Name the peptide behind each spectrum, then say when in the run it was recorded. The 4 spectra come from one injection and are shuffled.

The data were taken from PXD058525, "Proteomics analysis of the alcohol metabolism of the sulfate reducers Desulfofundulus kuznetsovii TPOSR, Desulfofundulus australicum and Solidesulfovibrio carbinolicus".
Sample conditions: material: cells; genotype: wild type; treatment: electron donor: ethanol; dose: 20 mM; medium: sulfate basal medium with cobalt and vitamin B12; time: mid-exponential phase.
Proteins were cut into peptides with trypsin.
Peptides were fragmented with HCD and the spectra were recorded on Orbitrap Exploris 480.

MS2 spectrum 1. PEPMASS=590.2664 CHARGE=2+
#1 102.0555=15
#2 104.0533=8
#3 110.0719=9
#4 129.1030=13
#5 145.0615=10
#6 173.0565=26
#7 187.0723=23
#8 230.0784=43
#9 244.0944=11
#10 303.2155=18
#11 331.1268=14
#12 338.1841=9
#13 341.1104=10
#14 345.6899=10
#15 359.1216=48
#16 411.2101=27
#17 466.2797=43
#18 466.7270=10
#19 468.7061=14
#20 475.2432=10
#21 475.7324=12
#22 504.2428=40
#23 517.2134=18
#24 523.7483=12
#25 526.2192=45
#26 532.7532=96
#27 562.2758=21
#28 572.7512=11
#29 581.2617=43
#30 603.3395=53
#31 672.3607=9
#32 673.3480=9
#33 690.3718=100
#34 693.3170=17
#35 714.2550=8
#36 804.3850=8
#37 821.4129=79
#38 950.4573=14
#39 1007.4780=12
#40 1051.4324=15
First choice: DGGEMSHYRK
Confidence in the match: very high
Assignments: 102.0555 = imm E, 104.0533 = imm M, 110.0719 = imm H, 129.1030 = y1-18, 145.0615 = a2, 173.0565 = b2, 187.0723 = internal GE, 230.0784 = b3, 244.0944 = internal GGE, 303.2155 = y2, 331.1268 = a4, 341.1104 = b4-18, 345.6899 = y5^2, 359.1216 = b4, 411.2101 = y6^2, 466.2797 = y3, 466.7270 = y7-18^2, 475.7324 = y7^2, 504.2428 = y8^2, 517.2134 = b9^2, 523.7483 = y9-18^2, 532.7532 = y9^2, 581.2617 = parent-18^2, 603.3395 = y4, 672.3607 = y5-18, 673.3480 = y5-17, 690.3718 = y5, 714.2550 = b7, 804.3850 = y6-17, 821.4129 = y6, 950.4573 = y7, 1007.4780 = y8
Retention time: 11.5 min

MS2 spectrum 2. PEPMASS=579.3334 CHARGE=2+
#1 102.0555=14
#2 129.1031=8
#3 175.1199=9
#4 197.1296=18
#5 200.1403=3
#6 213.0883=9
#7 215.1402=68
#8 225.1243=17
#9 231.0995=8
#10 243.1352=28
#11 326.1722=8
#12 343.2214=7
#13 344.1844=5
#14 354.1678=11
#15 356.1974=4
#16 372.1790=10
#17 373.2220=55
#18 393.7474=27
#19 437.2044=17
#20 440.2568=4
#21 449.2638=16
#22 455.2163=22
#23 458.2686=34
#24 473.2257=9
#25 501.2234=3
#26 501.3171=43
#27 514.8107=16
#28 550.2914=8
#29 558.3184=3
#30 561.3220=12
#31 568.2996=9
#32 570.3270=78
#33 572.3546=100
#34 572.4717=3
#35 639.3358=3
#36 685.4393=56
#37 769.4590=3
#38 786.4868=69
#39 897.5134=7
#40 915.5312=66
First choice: ELETLAKPTR
Confidence in the match: very high
Assignments: 102.0555 = a1, 175.1199 = y1, 200.1403 = internal AK, 213.0883 = internal ET-18, 215.1402 = a2, 225.1243 = b2-18, 231.0995 = internal ET, 243.1352 = b2, 343.2214 = y6^2, 344.1844 = a3, 354.1678 = b3-18, 356.1974 = y3-17, 372.1790 = b3, 373.2220 = y3, 393.7474 = y7^2, 449.2638 = y8-18^2, 455.2163 = b4-18, 458.2686 = y8^2, 473.2257 = b4, 501.3171 = y4, 514.8107 = y9^2, 568.2996 = b5-18, 570.3270 = parent-18^2, 572.3546 = y5, 639.3358 = b6-18, 685.4393 = y6, 769.4590 = y7-17, 786.4868 = y7, 897.5134 = y8-18, 915.5312 = y8
Retention time: 48.4 min

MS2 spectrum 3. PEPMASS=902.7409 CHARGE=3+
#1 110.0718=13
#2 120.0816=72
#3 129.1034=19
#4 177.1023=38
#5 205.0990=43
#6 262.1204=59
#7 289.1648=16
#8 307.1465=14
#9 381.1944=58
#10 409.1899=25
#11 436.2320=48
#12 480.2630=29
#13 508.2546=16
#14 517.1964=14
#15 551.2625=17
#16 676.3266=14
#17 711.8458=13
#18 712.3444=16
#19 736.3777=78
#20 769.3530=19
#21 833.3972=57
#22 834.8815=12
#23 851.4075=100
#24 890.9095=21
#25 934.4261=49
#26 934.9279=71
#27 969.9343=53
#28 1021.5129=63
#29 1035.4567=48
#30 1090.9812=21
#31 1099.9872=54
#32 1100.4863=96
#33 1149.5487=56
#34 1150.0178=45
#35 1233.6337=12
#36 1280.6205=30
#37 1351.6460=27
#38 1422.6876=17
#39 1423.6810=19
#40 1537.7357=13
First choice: GFGFVEMASDGADAAMQGLN[Deamidated]GKDFGGR
Confidence in the match: very high
Assignments: 120.0816 = imm F, 177.1023 = a2, 205.0990 = b2, 262.1204 = b3, 289.1648 = y3, 381.1944 = a4, 409.1899 = b4, 436.2320 = y4, 480.2630 = a5, 508.2546 = b5, 551.2625 = y5, 676.3266 = y13^2, 711.8458 = y14^2, 712.3444 = y14^2 M+1, 736.3777 = y7, 769.3530 = y15^2, 833.3972 = y17^2, 851.4075 = y8, 890.9095 = y18^2, 934.4261 = y19^2, 934.9279 = y19^2 M+1, 969.9343 = y20^2, 1021.5129 = y10, 1035.4567 = y21^2, 1090.9812 = y22-18^2, 1099.9872 = y22^2, 1100.4863 = y22^2 M+1, 1149.5487 = y11, 1280.6205 = y12, 1351.6460 = y13, 1422.6876 = y14, 1423.6810 = y14 M+1, 1537.7357 = y15
Retention time: 40.7 min

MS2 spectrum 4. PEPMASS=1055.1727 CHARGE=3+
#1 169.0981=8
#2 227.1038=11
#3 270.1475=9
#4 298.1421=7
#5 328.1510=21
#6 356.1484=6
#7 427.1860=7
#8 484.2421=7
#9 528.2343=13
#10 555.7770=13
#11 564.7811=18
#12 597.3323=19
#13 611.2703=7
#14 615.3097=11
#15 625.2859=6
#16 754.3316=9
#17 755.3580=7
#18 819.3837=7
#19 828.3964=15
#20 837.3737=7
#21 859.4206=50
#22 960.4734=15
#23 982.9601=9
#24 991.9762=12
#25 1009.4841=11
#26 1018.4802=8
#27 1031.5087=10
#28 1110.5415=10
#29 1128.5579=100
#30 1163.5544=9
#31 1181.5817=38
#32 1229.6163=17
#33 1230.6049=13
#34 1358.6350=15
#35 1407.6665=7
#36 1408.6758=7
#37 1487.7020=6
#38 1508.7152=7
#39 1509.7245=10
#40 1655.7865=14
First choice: PEEKLPDAETAPETPAEETPATPEDTIER
Confidence in the match: very high
Assignments: 169.0981 = internal AP, 227.1038 = b2, 270.1475 = internal TAP, 298.1421 = internal APE, 328.1510 = a3, 356.1484 = b3, 427.1860 = internal PAEE, 484.2421 = b4, 528.2343 = internal PAEET, 555.7770 = b10^2, 564.7811 = y10^2, 597.3323 = b5, 611.2703 = internal PATPED, 615.3097 = y11^2, 625.2859 = internal PETPAE, 819.3837 = y15-18^2, 828.3964 = y15^2, 859.4206 = y7, 960.4734 = y8, 982.9601 = y18-18^2, 991.9762 = y18^2, 1009.4841 = b9, 1018.4802 = b19^2, 1031.5087 = y9, 1110.5415 = b10, 1128.5579 = y10, 1163.5544 = b11-18, 1181.5817 = b11, 1229.6163 = y11, 1358.6350 = y12, 1407.6665 = b13, 1408.6758 = b13 M+1, 1487.7020 = y13, 1508.7152 = b14, 1509.7245 = b14 M+1, 1655.7865 = y15
Retention time: 22.7 min